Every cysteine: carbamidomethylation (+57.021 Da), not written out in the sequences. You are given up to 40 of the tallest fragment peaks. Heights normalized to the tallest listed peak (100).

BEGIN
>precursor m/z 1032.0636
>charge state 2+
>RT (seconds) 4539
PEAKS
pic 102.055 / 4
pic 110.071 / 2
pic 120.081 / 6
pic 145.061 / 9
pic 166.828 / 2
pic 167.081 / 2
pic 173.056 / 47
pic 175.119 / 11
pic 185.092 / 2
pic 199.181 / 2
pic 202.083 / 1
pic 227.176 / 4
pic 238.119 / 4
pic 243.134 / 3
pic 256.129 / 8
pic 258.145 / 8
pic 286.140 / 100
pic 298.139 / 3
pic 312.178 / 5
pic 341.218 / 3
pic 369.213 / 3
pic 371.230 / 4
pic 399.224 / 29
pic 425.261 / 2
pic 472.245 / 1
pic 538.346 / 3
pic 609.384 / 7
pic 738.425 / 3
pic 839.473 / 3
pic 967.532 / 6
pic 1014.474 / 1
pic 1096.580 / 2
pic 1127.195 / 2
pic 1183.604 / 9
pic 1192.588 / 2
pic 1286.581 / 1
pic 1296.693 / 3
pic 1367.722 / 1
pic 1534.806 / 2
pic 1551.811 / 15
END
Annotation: 175.119 = y1 | 312.178 = y2 | 425.261 = y3 | 538.346 = y4 | 609.384 = y5 | 738.425 = y6 | 839.473 = y7 | 1183.604 = y10 | 1296.693 = y11 | 1367.722 = y12 | 1551.811 = y14 | 173.056 = b1 | 286.140 = b2 | 399.224 = b3 | 1096.580 = b10 | 145.061 = a1 | 258.145 = a2 | 371.230 = a3 | 167.081 = PS-H2O internal | 185.092 = PS internal | 199.181 = LL-CO internal | 227.176 = LL internal | 238.119 = PSA-H2O internal | 256.129 = PSA internal | 369.213 = LPSA internal | 102.055 = imm. E | 110.071 = imm. H
Putative peptide: [Carbamyl]-ELLLPSALSEQTEALIHR - 99%
Mods: carbamylation on the N-terminus; Explained intensity: 89%; Bonds covered: 15 of 17; Source protein: DNA mismatch repair protein Msh3 (MSH3, P20585); Species: Homo sapiens

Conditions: Species: Homo sapiens. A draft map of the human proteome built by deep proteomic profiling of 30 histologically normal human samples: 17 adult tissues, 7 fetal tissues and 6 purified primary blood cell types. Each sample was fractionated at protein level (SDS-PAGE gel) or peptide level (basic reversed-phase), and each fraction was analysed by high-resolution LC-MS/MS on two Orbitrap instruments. The sample: clinical group: histologically normal; time: adult; material: monocytes; extract: basic reversed-phase peptide fractionation; method: basic reversed-phase fractionation, LTQ Orbitrap Velos; fraction: 20. Precursor fragmentation: HCD.